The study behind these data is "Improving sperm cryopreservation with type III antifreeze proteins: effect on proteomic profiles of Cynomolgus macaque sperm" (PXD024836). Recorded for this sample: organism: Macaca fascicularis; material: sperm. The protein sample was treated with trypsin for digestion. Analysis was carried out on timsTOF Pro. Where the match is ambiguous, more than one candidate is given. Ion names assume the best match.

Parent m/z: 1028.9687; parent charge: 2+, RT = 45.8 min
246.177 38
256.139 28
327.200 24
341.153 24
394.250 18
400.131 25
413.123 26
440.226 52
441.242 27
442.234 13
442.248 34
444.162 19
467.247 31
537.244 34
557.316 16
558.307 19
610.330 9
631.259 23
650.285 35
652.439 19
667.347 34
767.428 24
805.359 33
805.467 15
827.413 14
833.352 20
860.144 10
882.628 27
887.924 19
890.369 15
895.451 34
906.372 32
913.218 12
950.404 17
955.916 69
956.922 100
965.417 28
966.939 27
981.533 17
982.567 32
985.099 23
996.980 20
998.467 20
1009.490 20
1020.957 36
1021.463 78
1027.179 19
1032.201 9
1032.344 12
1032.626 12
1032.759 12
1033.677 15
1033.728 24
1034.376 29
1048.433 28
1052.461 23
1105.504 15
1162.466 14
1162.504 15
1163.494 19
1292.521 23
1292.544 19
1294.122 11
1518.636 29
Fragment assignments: 955.916 b16²⁺; 440.226 b4; 246.177 y2; 650.285 y5-H2O; 667.347 b6; 895.451 b8; 805.359 y6; 906.372 b15²⁺; 1518.636 y12; 1048.433 y8; 256.139 a2; 327.200 internal VVQ; 341.153 b3; 1009.490 b9; 1162.466 y9
Possible sequences:
#1 PWGVVQVENENHC(+57.02)DFVK (high)
Modified residues: carbamidomethylation on C13
Formula: C91H133N25O28S
Calculated mass: 2055.9473 Da
Peptide ends: one end was not made by the enzyme
Residues whose order the peaks leave open: P1-G3, V7-E8, E10-N11, H12-F15